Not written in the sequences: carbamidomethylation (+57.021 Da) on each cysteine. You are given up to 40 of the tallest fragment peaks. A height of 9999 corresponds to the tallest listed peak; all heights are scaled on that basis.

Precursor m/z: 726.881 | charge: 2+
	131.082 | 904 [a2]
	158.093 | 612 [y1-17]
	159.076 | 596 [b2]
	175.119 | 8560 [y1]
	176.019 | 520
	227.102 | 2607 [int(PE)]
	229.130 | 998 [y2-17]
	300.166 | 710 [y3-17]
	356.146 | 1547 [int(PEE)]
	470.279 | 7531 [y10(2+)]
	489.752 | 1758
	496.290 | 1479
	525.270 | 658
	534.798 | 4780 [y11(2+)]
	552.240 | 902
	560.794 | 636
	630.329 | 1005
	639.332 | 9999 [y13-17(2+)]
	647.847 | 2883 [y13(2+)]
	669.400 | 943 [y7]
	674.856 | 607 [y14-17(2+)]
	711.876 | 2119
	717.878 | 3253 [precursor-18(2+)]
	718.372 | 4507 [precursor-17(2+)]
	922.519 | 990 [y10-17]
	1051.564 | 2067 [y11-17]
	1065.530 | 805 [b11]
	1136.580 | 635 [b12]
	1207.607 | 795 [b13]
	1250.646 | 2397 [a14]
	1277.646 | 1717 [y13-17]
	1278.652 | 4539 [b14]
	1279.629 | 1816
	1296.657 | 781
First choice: SAPEEGRGPALAAAR, probability 99%
Elemental formula: C60H101N21O21; Share of listed intensity explained: 85%; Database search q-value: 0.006; Protein: Pyochelin synthetase PchF (pchF, Q9HWG4); Residues: 1486-1500; Taxon: Pseudomonas aeruginosa; Residues whose order the peaks leave open: S1-A2, P3-E4, G6-G8, P9-L11

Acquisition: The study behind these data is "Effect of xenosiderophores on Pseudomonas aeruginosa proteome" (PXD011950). The analysed material came from Pseudomonas aeruginosa PAO1. Sample details: strain: PAO1; material: cell lysate; medium: iron-starvation medium. The proteins had been digested by trypsin. MS used: Q Exactive.